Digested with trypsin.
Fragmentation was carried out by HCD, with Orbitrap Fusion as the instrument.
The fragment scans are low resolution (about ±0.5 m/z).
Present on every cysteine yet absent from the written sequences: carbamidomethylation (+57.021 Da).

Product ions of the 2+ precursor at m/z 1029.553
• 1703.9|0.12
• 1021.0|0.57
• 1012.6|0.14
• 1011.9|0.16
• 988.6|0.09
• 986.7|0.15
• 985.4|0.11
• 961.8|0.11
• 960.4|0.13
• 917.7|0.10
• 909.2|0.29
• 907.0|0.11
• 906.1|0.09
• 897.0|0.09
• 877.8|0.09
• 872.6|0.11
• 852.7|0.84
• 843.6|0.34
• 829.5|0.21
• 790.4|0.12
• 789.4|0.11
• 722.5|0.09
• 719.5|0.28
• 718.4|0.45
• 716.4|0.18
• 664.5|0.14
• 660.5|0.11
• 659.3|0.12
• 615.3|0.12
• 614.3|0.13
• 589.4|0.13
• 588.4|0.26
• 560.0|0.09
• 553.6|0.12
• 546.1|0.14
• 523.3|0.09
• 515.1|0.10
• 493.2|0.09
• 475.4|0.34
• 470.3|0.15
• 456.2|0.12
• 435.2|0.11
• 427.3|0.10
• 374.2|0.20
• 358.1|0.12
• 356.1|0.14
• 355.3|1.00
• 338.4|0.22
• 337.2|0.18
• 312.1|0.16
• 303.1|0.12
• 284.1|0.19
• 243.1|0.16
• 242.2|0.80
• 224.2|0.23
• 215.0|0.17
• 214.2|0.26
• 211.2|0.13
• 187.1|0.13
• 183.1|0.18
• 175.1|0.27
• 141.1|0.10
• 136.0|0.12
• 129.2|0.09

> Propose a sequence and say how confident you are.
QLLPLTSDETMLQLTAQR (0.99)

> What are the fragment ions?
175.1 (y1), 214.2 (a2), 224.2 (b2-18), 242.2 (b2), 303.1 (y2), 337.2 (b3-18), 355.3 (b3), 356.1 (b3 13C), 374.2 (y3), 435.2 (b4-17), 475.4 (y4), 588.4 (y5), 589.4 (y5 13C), 716.4 (y6), 829.5 (y7), 843.6 (y15-18^2+), 852.7 (y15^2+), 909.2 (y16^2+), 960.4 (y8), 1021.0 (precursor-18^2+), 1703.9 (y15)